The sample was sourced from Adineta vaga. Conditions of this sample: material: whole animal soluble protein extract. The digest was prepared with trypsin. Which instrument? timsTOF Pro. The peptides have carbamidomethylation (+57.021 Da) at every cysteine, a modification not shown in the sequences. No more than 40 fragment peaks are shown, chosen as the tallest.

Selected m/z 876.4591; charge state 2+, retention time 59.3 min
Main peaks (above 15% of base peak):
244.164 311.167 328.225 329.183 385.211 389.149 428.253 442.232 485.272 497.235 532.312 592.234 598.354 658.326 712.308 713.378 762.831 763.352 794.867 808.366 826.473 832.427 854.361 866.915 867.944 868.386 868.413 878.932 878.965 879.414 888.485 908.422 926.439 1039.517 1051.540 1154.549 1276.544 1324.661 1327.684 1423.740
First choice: AKEVGIDIMTYDQLR (fairly high)
Formula: C76H126N20O25S
Monoisotopic mass: 1750.8924 Da
Precursor error: +6.4 ppm
Matched intensity: 44%
Measured neutral mass: 1750.904 Da
Order not fixed by the main ion series: A1-E3, M9-R15
Fragment assignments:
mz,ion
311.167,b3-H2O+
329.183,b3+
385.211,int VGID
428.253,b4+
485.272,b5+
598.354,b6+
713.378,b7+
826.473,b8+
832.427,y14-NH3++
867.944,parent-NH3++
908.422,y7-H2O+
926.439,y7+
1039.517,y8+
1154.549,y9+
1324.661,y11+
1423.740,y12+